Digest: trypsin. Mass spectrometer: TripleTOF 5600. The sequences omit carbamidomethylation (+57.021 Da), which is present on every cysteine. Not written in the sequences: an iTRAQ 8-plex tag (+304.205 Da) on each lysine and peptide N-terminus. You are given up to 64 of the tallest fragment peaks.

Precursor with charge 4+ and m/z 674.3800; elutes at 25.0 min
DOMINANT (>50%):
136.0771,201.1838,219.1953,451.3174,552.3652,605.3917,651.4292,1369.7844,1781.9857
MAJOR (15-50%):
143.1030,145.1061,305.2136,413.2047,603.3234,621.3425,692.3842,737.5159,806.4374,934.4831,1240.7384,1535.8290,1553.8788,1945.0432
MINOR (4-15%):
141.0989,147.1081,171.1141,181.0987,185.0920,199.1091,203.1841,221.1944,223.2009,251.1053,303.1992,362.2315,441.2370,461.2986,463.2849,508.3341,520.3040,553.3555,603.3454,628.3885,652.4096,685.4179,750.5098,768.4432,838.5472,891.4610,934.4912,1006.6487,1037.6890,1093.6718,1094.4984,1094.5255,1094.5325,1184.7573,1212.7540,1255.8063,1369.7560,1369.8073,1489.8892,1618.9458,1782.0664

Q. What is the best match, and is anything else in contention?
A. KTPASFEPSIDYVVTK
Confidence: firm, 99%

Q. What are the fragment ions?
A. {"136.08": "immonium Y", "171.11": "int(TP-CO)", "181.10": "int(TP-H2O)", "185.09": "int(PS)", "199.11": "int(TP)", "305.21": "cleaved tag", "413.20": "int(PSID)", "451.32": "y1", "552.37": "y2", "651.43": "y3", "737.52": "b1", "750.51": "y4", "768.44": "b9-H2O++", "838.55": "b2", "1006.65": "b4", "1093.67": "b5", "1212.75": "a6", "1240.74": "b6", "1369.78": "b7", "1553.88": "b9", "1781.99": "b11", "1945.04": "b12"}
Apparently also in the isolation window: GTGTANQCPTIEGGVESFAFKPGK [z=5] - b3 520.30, y3 605.39, b5 692.38, b7 934.49, y4 1037.69, b8 1094.53, y5 1184.76, y8 1489.89, y9 1618.95